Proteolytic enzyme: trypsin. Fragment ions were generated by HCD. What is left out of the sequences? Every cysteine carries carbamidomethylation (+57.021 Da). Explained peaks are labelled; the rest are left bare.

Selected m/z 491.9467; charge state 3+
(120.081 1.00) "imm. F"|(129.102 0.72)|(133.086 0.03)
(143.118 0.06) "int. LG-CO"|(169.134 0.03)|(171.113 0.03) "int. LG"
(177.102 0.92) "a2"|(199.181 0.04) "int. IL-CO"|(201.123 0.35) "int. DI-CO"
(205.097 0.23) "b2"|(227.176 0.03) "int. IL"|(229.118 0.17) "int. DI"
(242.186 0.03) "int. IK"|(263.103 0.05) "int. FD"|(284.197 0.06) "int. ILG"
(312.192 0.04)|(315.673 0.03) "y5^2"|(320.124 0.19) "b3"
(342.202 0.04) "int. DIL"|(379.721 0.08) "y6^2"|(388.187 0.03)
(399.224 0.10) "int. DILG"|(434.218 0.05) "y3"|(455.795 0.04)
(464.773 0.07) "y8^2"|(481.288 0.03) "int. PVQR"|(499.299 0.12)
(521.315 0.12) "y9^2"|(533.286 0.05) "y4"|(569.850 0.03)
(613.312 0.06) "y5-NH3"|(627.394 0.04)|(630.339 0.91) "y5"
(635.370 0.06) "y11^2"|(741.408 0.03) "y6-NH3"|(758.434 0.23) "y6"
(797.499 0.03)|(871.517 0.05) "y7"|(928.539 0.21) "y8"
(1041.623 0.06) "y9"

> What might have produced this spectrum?
- GFDILGIKPVQRM | near certain, 99%

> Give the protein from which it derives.
Arginine--tRNA ligase, cytoplasmic (Rars1, Q9D0I9), residues 648 to 660.

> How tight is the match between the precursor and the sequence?
Expected m/z 491.9464; deviation +0.6 ppm.